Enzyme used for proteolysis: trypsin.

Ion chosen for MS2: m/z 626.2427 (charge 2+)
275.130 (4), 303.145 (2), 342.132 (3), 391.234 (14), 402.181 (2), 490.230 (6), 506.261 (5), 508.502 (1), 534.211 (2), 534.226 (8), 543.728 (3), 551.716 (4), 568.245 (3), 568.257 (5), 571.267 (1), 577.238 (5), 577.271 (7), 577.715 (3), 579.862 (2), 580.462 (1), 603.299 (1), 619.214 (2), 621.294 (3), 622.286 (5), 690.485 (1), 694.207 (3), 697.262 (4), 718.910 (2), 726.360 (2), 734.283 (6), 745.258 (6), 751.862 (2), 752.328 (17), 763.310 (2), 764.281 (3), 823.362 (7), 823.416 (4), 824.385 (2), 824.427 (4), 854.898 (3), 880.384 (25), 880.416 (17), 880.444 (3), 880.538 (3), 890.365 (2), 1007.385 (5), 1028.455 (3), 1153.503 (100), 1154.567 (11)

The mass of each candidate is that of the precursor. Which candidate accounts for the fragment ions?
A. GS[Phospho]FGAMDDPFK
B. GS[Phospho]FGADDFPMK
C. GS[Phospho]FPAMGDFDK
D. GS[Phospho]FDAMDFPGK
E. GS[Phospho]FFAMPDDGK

A. The matched b and y ions number 6 for A, 3 for B, 1 for C, 1 for D and 1 for E.

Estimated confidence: confident
Interpreted peaks: y3 at 391.234 | y4 at 506.261 | y5 at 621.294 | y6 at 752.328 | y7 at 823.362 | y8 at 880.384 | b5-H3PO4 at 402.181 | b10-H3PO4 at 1007.385